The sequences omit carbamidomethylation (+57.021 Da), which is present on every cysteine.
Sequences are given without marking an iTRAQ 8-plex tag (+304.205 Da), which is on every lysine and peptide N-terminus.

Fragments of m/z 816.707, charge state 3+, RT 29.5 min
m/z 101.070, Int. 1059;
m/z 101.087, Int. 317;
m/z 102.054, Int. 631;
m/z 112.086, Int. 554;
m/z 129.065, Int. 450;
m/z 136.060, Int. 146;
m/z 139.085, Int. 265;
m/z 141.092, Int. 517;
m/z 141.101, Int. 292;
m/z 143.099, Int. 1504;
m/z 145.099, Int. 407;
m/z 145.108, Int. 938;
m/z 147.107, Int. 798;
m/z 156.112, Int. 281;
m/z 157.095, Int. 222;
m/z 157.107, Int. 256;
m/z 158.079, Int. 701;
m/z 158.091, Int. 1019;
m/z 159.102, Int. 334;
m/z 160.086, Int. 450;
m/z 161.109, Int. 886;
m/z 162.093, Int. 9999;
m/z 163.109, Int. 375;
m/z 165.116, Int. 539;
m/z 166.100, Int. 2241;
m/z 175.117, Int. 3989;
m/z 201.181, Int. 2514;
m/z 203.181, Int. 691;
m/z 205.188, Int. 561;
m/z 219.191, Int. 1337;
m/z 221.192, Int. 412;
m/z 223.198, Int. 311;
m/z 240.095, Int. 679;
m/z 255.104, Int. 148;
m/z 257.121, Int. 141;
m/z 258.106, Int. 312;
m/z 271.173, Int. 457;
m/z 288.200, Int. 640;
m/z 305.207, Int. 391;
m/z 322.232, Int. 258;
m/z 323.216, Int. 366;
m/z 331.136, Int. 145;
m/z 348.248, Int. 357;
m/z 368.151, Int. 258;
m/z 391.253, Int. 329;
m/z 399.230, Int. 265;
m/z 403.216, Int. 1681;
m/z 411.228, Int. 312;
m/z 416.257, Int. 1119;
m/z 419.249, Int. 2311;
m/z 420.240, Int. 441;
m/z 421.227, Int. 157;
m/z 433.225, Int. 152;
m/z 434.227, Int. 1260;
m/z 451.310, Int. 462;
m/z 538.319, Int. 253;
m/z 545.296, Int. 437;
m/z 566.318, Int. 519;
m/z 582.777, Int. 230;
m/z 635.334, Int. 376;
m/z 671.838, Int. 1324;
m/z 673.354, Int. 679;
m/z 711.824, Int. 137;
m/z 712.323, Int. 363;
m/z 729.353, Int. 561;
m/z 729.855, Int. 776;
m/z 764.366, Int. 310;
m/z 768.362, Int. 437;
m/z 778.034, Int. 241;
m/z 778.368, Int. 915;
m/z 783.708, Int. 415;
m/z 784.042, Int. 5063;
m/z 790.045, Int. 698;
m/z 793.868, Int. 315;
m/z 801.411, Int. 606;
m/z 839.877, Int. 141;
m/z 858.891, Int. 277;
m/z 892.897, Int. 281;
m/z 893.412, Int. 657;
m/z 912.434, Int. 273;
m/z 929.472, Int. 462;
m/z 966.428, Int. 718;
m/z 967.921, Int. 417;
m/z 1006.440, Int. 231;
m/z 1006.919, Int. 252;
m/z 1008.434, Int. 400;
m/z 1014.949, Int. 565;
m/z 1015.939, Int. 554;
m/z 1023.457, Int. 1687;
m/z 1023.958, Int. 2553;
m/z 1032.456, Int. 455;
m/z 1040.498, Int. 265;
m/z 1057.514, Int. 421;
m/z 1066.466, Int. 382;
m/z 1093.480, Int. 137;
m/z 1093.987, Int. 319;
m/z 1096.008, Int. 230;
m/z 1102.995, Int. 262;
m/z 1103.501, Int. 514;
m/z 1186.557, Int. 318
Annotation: immonium Q (101.070), immonium E (102.054), immonium R-NH3 (112.086), y1-H2O (157.107), y1-NH3 (158.091), y1 (175.117), y2-NH3 (271.173), y2 (288.200), intact tag (305.207), a1 (391.253), y3-NH3 (399.230), y3 (416.257), b1 (419.249), a2 (538.319), y4 (545.296), b2 (566.318), b7-H3PO4^2+ (582.777), b3-H3PO4 (635.334), y10^2+ (671.838), y5 (673.354), y11^2+ (729.353), y11^2+ isotope (729.855), parent-H3PO4^3+ (784.042), y12^2+ (793.868), y6 (801.411), y14-H3PO4^2+ (892.897), b5-H3PO4 (893.412), y7-NH3 (912.434), y7 (929.472), y15-H3PO4^2+ (966.428), b13-H3PO4^2+ (967.921), y15-NH3^2+ (1006.919), b6-H3PO4 (1008.434), y8-NH3 (1040.498), y8 (1057.514), y9 (1186.557)
Possible identities:
1. NFS(ph)EEDREQQQQEQLR, 0.99
Share of listed intensity explained: 38%
Bond coverage: 14 of 15
From protein: Glutactin (Glt, P33438)
Organism: Drosophila melanogaster
Neutral mass: 2447.099 Da

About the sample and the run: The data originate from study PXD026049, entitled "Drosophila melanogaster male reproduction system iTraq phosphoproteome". Sampled organism(s): Drosophila melanogaster. The protein sample was treated with trypsin for digestion. Fragmentation was carried out by HCD, with Q Exactive HF as the instrument.